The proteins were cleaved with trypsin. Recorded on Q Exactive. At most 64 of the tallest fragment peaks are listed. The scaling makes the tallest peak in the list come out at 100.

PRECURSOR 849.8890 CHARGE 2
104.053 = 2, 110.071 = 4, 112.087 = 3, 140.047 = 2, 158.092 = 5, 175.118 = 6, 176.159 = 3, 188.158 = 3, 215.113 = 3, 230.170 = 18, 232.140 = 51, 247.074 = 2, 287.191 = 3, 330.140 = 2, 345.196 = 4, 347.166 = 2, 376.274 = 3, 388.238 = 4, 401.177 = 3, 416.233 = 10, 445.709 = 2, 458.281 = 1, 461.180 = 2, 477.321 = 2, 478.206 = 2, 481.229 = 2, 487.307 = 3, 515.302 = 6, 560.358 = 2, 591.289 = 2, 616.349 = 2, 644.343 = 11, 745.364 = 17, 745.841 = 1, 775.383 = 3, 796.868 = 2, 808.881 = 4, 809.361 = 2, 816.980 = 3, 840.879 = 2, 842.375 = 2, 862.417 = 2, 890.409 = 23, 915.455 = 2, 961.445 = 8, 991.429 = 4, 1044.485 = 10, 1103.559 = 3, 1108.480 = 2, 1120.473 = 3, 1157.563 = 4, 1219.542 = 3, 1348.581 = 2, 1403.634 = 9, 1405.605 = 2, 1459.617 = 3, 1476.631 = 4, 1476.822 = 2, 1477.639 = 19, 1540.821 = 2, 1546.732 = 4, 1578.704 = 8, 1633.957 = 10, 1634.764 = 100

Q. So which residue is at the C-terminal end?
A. Arginine, symbol R.

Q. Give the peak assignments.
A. 175.118 -> y1 +R; 232.140 -> y2 +G; 347.166 -> y3 +D; 478.206 -> y4 +M; 591.289 -> y5 +I; 809.361 -> y7 +AM[Oxidation]; 287.191 -> b1 +[TMT6plex]-G; 416.233 -> b2 +E; 515.302 -> b3 +V; 644.343 -> b4 +E; 775.383 -> b5 +M; 890.409 -> b6 +D; 961.445 -> b7 +A; 1108.480 -> b8 +M[Oxidation]; 158.092 -> y1-NH3; 215.113 -> y2-NH3; 330.140 -> y3-NH3; 461.180 -> y4-NH3; 745.364 -> y7-CH4SO; 991.429 -> y9-CH4SO; 1120.473 -> y10-CH4SO; 1219.542 -> y11-CH4SO; 1348.581 -> y12-CH4SO; 1044.485 -> b8-CH4SO; 1157.563 -> b9-CH4SO; 1403.634 -> b11-CH4SO; 388.238 -> a2; 487.307 -> a3; 616.349 -> a4; 862.417 -> a6; 840.879 -> precursor-H2O++; 104.053 -> imm M; 112.087 -> imm R-NH3; 230.170 -> cleaved tag

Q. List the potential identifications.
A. [TMT6plex]-GEVEMDAM[Oxidation]IMDGR 0.99